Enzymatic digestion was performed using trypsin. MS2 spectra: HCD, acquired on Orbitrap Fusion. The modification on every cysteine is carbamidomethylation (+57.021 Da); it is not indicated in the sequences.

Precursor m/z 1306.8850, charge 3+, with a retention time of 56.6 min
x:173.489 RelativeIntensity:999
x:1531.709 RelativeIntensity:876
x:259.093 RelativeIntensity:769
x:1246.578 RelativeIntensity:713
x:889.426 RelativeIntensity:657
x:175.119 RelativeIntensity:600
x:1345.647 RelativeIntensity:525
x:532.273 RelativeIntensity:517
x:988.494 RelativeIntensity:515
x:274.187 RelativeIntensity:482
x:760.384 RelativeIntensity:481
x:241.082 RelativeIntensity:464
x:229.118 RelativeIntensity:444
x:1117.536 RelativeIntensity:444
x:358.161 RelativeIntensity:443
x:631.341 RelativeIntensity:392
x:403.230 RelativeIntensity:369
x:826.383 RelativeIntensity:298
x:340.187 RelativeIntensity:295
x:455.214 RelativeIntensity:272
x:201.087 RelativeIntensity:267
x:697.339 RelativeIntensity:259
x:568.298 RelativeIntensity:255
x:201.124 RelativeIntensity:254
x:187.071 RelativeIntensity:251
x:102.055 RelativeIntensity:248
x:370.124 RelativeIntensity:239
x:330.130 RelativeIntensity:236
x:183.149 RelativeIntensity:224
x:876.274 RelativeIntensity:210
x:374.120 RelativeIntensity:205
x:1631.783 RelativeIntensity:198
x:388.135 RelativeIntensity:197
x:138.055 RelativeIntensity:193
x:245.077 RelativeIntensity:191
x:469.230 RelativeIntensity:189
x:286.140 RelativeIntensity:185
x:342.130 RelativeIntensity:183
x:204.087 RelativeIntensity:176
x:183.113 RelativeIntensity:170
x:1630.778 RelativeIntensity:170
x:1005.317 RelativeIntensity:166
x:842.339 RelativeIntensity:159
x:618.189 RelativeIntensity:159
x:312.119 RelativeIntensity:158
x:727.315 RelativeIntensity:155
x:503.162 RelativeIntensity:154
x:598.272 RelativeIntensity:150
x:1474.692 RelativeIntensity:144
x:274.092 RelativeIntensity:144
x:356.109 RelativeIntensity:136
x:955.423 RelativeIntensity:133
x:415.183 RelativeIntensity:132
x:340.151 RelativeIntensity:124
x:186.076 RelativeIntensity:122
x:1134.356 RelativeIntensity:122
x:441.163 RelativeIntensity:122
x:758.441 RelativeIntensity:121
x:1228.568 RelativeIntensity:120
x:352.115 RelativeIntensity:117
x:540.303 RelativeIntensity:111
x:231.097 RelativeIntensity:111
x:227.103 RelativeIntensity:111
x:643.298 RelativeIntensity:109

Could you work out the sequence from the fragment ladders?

Taking the precursor at m/z 1306.8850 with its charge of 3+, we get a neutral mass of 3917.633 Da.

In the y series, reading runs from the C-terminus and begins at water plus a proton (19.018):
y1 175.119: +156.101 = R
y2 274.187: +99.068 = V
y3 403.230: +129.043 = E
y4 532.273: +129.043 = E
y5 631.341: +99.068 = V
y6 760.384: +129.043 = E
y7 889.426: +129.042 = E
y8 988.494: +99.068 = V
y9 1117.536: +129.042 = E
y10 1246.578: +129.042 = E
y11 1345.647: +99.069 = V
y12 1474.692: +129.045 = E
y13 1531.709: +57.017 = G
y14 1630.778: +99.069 = V
What is left from the last y ion to MH+: 2287.86 = an unassigned stretch

b series, read from the N-terminus, beginning at a proton (1.007):
b2 229.118: +228.111 = a gap, perhaps D + L/I, or E + V, or M + P
b3 358.161: +129.043 = E
b4 455.214: +97.053 = P
b5 568.298: +113.084 = L/I
b6 697.339: +129.041 = E
b7 826.383: +129.044 = E
b8 955.423: +129.040 = E

Joining the ladders at b 955.423 and y 1630.778: 1333.45 = an unassigned stretch

Combined: [228.111 Da]EPLEEE[1333.45 Da]VGEVEEVEEVEEVR. These steps give only the mass of each gap. L = Leu or Ile.

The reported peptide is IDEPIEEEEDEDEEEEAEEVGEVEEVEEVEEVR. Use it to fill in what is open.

The gap of 228.111 is ID, calculated 228.111.
The gap of 1333.45 is EDEDEEEEAEE, calculated 1333.432.
Calculated mass 3917.623 Da; observed 3917.633 Da.

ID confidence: 0.99
Interpreted peaks: immonium E at 102.055, y_1 at 175.119, int(GE) at 187.071, int(EA) at 201.087, a_2 at 201.124, int(EP) at 227.103, b_2 at 229.118, int(EE-CO) at 231.097, int(EE-H2O) at 241.082, int(DE) at 245.077, int(EE) at 259.093, y_2 at 274.187, int(EVG) at 286.140, int(EEA-H2O) at 312.119, int(EEA) at 330.130, b_3-H2O at 340.151, int(EPI) at 340.187, int(DEP) at 342.130, int(EED-H2O) at 356.109, b_3 at 358.161, int(EEE-H2O) at 370.124, int(EED) at 374.120, int(EEE) at 388.135, y_3 at 403.230, int(EEVG) at 415.183, b_4 at 455.214, int(EPIE) at 469.230, int(EEED) at 503.162, y_4 at 532.273, a_5 at 540.303, b_5 at 568.298, int(PIEEE) at 598.272, y_5 at 631.341, b_6 at 697.339, int(PIEEEE) at 727.315, y_6 at 760.384, b_7 at 826.383, y_7 at 889.426, b_8 at 955.423, y_8 at 988.494, y_9 at 1117.536, y_10-H2O at 1228.568, y_10 at 1246.578, y_11 at 1345.647, y_12 at 1474.692, y_13 at 1531.709, y_14 at 1630.778, y_14 iso1 at 1631.783